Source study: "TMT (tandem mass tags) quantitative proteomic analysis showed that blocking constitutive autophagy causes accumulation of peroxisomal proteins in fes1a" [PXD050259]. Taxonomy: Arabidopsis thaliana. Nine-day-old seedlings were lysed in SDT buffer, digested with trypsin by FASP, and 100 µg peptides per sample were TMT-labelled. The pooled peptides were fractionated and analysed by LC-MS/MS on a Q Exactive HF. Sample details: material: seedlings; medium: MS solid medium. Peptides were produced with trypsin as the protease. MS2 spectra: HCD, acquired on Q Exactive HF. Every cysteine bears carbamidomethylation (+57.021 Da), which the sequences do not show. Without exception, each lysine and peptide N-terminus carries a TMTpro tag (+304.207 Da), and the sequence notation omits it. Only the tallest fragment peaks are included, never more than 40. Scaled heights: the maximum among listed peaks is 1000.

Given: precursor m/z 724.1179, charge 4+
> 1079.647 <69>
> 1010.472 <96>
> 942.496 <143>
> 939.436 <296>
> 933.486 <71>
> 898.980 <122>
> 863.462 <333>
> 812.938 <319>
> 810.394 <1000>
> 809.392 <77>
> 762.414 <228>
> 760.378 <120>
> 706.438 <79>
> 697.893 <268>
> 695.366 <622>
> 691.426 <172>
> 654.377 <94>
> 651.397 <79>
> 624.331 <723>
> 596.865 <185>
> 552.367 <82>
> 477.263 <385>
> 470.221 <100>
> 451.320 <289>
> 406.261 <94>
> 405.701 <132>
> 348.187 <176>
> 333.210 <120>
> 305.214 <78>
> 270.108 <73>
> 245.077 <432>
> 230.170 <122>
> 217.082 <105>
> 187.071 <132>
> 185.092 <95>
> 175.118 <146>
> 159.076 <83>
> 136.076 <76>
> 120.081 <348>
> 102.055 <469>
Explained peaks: 175.118: y1 +R | 596.865: y7++ | 654.377: y8++ +D | 697.893: y9++ +S | 762.414: y10++ +E | 812.938: y11++ +T | 863.462: y12++ +T | 898.980: y13++ +A | 942.496: y14++ +S | 477.263: b2 +GD | 624.331: b3 +F | 695.366: b4 +A | 810.394: b5 +D | 939.436: b6 +E | 1010.472: b7 +A | 933.486: y14-H2O++ | 159.076: internal-AS | 187.071: internal-AD | 217.082: internal-ES | 245.077: internal-DE | 102.055: imm E | 120.081: imm F | 305.214: cleaved tag
Best candidate: GDFADEASATTESDIEETLKR (very high)
Modified residues: only the fixed ones | Theoretical neutral mass: 2892.4486 Da | Intensity explained: 77% | Order not fixed by the main ion series: G1-D2, I15-K20